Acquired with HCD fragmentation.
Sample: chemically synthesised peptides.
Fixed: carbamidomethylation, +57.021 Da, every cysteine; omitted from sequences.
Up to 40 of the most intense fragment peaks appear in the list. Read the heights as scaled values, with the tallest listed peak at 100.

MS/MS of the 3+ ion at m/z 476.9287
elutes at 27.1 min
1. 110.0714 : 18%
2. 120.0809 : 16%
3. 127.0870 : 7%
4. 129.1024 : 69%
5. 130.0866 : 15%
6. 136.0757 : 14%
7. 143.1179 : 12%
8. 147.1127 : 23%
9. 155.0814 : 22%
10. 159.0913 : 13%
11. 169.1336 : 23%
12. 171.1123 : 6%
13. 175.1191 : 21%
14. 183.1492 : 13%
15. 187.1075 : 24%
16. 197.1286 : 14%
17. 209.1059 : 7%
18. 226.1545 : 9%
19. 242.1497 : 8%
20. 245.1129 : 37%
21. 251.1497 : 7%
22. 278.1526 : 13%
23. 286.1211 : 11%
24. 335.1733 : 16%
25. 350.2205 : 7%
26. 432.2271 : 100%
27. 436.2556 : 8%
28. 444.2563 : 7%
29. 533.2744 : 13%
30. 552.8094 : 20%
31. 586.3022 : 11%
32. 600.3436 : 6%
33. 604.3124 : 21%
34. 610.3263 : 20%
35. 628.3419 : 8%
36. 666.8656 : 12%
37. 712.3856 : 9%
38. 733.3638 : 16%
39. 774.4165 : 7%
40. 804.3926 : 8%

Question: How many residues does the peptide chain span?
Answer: A total of 14 residues.

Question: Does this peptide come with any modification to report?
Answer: Nope.

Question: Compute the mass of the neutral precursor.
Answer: M = (m/z − 1.00728) × 3 = 1427.764 Da.

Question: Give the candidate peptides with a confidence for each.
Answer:
1. PVKMQAGIATPGMK (confidence 99%)

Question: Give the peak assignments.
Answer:
y(1)-H2O	129.10
y(1)-NH3	130.09
y(1)	147.11
a(2)	169.13
b(2)	197.13
AGI internal	242.15
y(2)	278.15
PGM internal	286.12
y(3)	335.17
y(4)	432.23
y(5)	533.27
y(6)-H2O	586.30
y(6)	604.31
b(7)	712.39
y(8)	774.42

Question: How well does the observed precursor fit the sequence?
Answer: The theoretical m/z is 476.9282, which gives an error of +1.0 ppm.